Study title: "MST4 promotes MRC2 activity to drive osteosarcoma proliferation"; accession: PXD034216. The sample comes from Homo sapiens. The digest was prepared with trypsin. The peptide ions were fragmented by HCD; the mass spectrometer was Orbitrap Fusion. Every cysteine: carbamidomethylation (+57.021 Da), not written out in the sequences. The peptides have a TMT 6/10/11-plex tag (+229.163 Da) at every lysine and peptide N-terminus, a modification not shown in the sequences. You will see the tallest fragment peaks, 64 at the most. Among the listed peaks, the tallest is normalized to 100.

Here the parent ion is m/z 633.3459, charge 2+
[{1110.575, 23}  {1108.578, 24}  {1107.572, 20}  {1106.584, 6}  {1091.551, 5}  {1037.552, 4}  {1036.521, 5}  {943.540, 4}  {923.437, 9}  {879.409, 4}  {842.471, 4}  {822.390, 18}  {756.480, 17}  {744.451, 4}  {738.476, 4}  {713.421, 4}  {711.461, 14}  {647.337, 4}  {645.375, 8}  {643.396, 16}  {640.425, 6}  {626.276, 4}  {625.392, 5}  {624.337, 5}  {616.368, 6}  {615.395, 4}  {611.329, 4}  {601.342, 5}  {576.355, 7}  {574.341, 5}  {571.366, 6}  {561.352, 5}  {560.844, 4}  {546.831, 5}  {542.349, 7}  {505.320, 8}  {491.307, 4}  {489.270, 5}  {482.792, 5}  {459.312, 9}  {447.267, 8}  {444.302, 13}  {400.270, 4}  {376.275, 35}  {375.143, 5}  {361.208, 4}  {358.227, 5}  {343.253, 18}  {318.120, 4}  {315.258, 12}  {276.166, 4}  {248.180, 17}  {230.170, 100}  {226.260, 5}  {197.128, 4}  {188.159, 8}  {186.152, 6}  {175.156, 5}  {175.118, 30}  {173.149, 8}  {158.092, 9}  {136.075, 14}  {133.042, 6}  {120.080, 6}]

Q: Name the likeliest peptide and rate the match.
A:
1. LTPVAYGCR [secure, 98%]

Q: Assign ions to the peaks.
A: y1 175.118, y5 626.276, y7 822.390, y8 923.437, b1 343.253, b2 444.302, b4 640.425, b5 711.461, y1-NH3 158.092, y2-NH3 318.120, y3-NH3 375.143, a1 315.258, precursor-H2O++ 624.337, Imm-C(cam) 133.042, Imm-Y 136.075, whole tag 230.170

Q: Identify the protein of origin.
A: 6-phosphofructo-2-kinase/fructose-2,6-bisphosphatase 3 (PFKFB3, Q16875), residues 420 to 428.

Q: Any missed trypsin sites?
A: No, none.

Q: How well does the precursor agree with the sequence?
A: By calculation the m/z is 633.3473, which means an error of -2.2 ppm.

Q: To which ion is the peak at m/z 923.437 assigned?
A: That peak, m/z 923.437, is y8: the last 8 residues (TPVAYGCR), charge 1+.